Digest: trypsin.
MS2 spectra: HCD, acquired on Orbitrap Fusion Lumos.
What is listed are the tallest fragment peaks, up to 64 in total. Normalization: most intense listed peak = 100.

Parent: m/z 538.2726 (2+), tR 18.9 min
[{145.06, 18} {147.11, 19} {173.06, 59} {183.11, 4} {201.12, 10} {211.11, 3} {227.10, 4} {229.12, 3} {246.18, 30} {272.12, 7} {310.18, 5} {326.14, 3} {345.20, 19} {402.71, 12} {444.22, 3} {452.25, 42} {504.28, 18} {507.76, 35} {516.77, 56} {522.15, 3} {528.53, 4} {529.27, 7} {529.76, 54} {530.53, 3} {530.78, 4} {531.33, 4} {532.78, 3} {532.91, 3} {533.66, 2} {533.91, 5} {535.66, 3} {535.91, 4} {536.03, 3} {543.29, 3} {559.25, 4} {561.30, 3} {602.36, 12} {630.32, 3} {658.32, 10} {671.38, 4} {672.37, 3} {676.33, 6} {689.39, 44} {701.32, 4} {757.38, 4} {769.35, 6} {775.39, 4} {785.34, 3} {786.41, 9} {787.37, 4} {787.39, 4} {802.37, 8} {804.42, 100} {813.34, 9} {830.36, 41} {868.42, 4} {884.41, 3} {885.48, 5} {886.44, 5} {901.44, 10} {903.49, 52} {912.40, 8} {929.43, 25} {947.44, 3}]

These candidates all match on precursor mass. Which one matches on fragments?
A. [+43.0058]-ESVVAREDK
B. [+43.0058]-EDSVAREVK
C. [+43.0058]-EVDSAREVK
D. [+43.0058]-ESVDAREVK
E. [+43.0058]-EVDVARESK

Answer: C, [+43.0058]-EVDSAREVK.

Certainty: very likely, 90%
Assigned peaks: 145.06 a1; 147.11 y1; 173.06 b1; 201.12 internal EV-CO; 211.11 internal EV-H2O; 229.12 internal EV; 246.18 y2; 272.12 b2; 345.20 y6^2; 402.71 y7^2; 444.22 internal SARE; 452.25 y8^2; 529.27 parent-H2O^2; 529.76 parent-NH3^2; 531.33 y4; 602.36 y5; 671.38 y6-H2O; 672.37 y6-NH3; 689.39 y6; 701.32 b6; 786.41 y7-H2O; 787.39 y7-NH3; 802.37 a7; 804.42 y7; 813.34 b7-NH3; 830.36 b7; 885.48 y8-H2O; 901.44 a8; 903.49 y8; 912.40 b8-NH3; 929.43 b8